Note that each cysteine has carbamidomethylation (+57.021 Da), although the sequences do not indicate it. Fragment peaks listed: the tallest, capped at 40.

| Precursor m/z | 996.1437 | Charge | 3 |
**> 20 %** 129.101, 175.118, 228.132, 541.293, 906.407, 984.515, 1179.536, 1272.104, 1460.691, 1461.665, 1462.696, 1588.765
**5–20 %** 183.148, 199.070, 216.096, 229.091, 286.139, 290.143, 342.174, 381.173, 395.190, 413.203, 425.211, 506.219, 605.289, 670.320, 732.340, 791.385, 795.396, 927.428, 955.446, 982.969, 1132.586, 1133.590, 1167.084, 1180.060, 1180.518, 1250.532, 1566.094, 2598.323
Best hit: LNNTPDSDWLQLKPLAGTDDSVVSEDR picked at isotope +1 - fairly high
Modified residues: none
Explained intensity: 31%
Bond coverage: 11 of 26
Protein's organism: Homo sapiens
Fragment ions:
228.132 → b(2)
1272.104 → y(23)++
1588.765 → y(15)
906.407 → y(8)
175.118 → y(1)
791.385 → y(7)
425.211 → b(4)-H2O
605.289 → y(5)
1250.532 → y(12)
229.091 → internal NN
290.143 → y(2)
506.219 → y(4)
342.174 → b(3)
216.096 → internal NT

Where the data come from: The biological source of the sample is Homo sapiens. enzyme=trypsin. MS/MS fragmentation: HCD.